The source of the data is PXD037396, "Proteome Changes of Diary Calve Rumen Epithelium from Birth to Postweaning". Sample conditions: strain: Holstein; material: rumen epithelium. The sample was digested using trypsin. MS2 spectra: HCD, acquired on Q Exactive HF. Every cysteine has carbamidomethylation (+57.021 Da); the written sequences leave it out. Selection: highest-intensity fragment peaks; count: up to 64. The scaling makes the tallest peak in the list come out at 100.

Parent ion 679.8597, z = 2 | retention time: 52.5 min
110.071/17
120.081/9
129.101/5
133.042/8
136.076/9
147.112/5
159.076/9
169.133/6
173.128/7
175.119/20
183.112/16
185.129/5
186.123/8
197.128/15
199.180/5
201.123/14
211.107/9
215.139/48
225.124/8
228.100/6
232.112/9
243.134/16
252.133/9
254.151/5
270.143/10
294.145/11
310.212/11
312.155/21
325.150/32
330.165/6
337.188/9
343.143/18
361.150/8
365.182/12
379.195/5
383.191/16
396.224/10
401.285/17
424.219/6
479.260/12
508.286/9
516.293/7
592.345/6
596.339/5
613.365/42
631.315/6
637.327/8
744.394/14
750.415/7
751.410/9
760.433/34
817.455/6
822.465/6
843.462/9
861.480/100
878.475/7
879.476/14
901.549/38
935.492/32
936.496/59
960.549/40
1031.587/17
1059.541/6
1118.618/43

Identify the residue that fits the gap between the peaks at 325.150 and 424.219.
The peaks are 99.069 apart, matching valine (V) with residue mass 99.068.

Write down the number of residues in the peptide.
A total of 13 residues.

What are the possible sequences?
[Gln->pyro-Glu]-QVNVGGALEYVAR, probability 0.99

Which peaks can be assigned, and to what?
y(1) (175.119), y(4) (508.286), y(5) (637.327), y(6) (750.415), y(8) (878.475), y(9) (935.492), b(2) (211.107), b(3) (325.150), b(4) (424.219), a(2) (183.112), a(4) (396.224), immonium Y (136.076)

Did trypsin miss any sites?
No.

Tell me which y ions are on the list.
y1, y4, y5, y6, y8 and y9.

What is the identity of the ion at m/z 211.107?
The peak at m/z 211.107 comes from b(2), that is, the first 2 residues (QV), charge 1+.

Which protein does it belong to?
Collagen alpha-3(VI) chain (COL6A3, E1BB91), residues 1308 to 1320.